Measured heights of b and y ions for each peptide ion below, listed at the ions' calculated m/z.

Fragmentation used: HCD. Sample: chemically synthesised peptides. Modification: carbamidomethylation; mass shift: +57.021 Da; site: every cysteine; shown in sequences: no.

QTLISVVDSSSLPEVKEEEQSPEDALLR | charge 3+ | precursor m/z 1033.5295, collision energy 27
175.119 12 y1
230.114 49 b2
288.203 5 y2
343.198 47 b3
407.227 5 y7(2+)
456.282 26 b4
472.324 28 y4
543.314 7 b5
587.351 7 y5
642.382 12 b6
741.451 5 b7
772.384 16 y13(2+)
813.446 33 y7
821.918 9 y14(2+)
856.477 2 b8
900.479 23 y8
934.965 74 y16(2+)
991.507 12 y17(2+)
1028.537 100 y9
1035.023 9 y18(2+)
1036.026 12 b19(2+)
1078.540 12 y19(2+)
1122.056 28 y20(2+)
1157.580 14 y10
1179.569 49 y21(2+)
1229.103 79 y22(2+)
1278.637 33 y23(2+)
1286.622 9 y11
1314.132 7 b24(2+)
1322.153 74 y24(2+)
1378.695 28 y25(2+)
1415.665 9 y12
1435.237 12 y26(2+)
1543.760 9 y13
1771.871 5 y15
1868.924 9 y16

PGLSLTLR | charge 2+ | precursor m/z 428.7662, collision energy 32
155.081 44 b2
175.119 24 y1
268.166 13 b3
288.203 8 y2
355.198 4 b4
389.251 9 y3
502.335 14 y4
589.367 57 y5
702.451 31 y6
759.472 100 y7

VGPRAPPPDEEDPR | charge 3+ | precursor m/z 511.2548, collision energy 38
175.119 11 y1
241.148 2 b5(2+)
272.172 100 y2
289.674 16 b6(2+)
338.200 3 b7(2+)
410.251 4 b4
481.288 12 b5
578.341 4 b6
645.284 3 y5
675.394 1 b7
760.311 4 y6
857.364 9 y7
887.473 3 b9
954.416 1 y8